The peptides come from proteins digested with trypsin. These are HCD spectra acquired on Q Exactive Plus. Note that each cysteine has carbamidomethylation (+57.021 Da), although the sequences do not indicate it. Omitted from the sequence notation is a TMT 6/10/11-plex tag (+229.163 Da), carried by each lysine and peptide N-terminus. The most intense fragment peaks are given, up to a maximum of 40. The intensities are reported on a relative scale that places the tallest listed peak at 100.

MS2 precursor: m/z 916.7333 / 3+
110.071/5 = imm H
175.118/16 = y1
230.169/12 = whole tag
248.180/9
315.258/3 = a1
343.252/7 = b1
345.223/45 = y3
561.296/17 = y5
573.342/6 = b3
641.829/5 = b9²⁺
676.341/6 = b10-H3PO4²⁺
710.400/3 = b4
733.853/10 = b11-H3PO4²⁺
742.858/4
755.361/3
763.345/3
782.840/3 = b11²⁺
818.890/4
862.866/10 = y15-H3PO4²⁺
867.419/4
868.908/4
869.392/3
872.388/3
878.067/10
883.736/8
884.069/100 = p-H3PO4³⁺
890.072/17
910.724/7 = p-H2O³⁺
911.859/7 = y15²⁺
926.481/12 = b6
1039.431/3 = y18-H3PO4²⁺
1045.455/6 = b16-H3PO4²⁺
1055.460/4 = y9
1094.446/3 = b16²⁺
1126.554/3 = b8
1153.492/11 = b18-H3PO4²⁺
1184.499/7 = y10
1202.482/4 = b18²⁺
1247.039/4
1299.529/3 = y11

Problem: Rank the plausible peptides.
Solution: LTEHTDAERS(ph)DEEYSDTDGLR, 99%

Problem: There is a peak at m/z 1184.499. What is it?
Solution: m/z 1184.499 is labelled y10, which refers to the last 10 residues (EEYSDTDGLR), charge 1+.